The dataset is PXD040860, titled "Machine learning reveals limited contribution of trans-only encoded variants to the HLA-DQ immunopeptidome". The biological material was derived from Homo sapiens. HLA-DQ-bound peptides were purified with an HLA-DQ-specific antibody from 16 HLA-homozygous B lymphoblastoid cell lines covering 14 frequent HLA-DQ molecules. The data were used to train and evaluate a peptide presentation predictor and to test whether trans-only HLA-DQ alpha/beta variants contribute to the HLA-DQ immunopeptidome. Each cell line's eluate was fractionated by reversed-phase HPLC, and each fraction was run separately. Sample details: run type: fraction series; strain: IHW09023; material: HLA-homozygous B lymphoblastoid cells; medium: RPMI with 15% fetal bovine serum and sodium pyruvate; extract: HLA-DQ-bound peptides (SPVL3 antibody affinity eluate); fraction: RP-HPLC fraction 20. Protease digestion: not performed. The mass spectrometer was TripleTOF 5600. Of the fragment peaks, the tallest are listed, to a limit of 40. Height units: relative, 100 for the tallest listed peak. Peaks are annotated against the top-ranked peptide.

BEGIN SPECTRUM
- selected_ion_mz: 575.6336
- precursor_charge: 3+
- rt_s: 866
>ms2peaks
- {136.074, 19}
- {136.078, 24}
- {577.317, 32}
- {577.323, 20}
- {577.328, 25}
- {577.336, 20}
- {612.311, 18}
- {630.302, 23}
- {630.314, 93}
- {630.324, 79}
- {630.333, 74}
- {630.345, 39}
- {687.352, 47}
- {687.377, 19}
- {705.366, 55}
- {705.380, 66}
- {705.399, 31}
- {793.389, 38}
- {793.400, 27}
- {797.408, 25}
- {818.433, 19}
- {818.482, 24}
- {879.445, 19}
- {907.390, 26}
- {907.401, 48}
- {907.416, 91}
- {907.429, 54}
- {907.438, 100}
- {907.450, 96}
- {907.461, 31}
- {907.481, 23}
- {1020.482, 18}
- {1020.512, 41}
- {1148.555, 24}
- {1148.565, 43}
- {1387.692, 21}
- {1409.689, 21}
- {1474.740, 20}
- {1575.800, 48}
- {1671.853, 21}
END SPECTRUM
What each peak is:
577.317 → y5
705.380 → y6
630.324 → b6
793.389 → b7
907.429 → b8
1020.512 → b9
1148.565 → b10
797.408 → b14++
687.377 → y6-H2O
612.311 → b6-H2O
1387.692 → b12-H2O
1474.740 → b13-H2O
1575.800 → b14-H2O
136.074 → immonium Y
What it could be:
- GRTLSDYNIQKESTL - very likely, 90%
Molecular formula: C73H121N21O27
Backbone bonds with an ion: 6 of 14
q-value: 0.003
Precursor neutral mass: 1723.879 Da